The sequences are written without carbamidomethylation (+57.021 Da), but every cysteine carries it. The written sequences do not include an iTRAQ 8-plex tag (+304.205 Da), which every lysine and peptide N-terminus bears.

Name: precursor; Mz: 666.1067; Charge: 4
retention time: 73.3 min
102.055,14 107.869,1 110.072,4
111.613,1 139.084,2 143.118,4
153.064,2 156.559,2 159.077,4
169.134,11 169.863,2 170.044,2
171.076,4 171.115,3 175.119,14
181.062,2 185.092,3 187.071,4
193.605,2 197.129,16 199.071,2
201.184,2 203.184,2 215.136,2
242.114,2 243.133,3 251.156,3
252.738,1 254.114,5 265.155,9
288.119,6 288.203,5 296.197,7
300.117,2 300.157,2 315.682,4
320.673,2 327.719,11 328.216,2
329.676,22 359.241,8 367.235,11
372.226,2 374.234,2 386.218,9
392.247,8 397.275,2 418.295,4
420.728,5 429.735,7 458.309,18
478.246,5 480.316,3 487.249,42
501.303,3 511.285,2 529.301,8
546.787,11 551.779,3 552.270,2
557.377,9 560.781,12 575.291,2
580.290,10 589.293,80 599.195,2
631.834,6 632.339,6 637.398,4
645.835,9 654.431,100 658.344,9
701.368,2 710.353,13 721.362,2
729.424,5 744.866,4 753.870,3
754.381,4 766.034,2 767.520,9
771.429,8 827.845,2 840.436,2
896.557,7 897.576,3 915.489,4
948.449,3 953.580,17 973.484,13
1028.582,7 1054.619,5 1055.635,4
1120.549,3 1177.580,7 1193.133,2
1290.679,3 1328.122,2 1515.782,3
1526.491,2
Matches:
1. SHELSDFGLESTTGEIPVVAIR	almost certain, 99%
Calculated monoisotopic mass: 2660.3964 Da | Precursor error: +0.5 ppm | Measured neutral mass: 2660.398 Da | Specificity: one end was not made by the enzyme
Peak identities: {"102.055": "immonium E", "110.072": "immonium H", "143.118": "int. GL-28", "159.077": "int. TG", "169.134": "int. PV-28", "171.115": "int. GL", "175.119": "y1", "187.071": "int. GE", "197.129": "int. PV", "215.136": "int. EL-28", "243.133": "int. EL", "265.155": "b2(2+)", "288.119": "int. TGE", "288.203": "y2", "296.197": "int. PVV", "300.157": "int. GLE", "320.673": "b3-18(2+)", "327.719": "y6(2+)", "328.216": "y6(2+)+i", "329.676": "b3(2+)", "359.241": "y3", "367.235": "int. PVVA", "386.218": "b4(2+)", "392.247": "b1", "420.728": "b5-18(2+)", "429.735": "b5(2+)", "458.309": "y4", "478.246": "b6-18(2+)", "480.316": "int. PVVAI", "487.249": "b6(2+)", "501.303": "a2", "529.301": "b2", "551.779": "b7-18(2+)", "557.377": "y5", "560.781": "b7(2+)", "580.290": "b8-18(2+)", "589.293": "b8(2+)", "637.398": "y6-17", "645.835": "b9(2+)", "654.431": "y6", "658.344": "b3", "710.353": "b10(2+)", "744.866": "b11-18(2+)", "753.870": "b11(2+)", "754.381": "b11(2+)+i", "767.520": "y7", "771.429": "b4", "896.557": "y8", "953.580": "y9", "973.484": "b6", "1054.619": "y10", "1055.635": "y10+i", "1120.549": "b7", "1177.580": "b8", "1290.679": "b9"}

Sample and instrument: Derived from Rattus rattus. Conditions of this sample: material: INS-1E insulinoma cells; strain: INS-1E. Enzyme: trypsin. Spectra were acquired by HCD fragmentation; the instrument was LTQ Orbitrap Velos.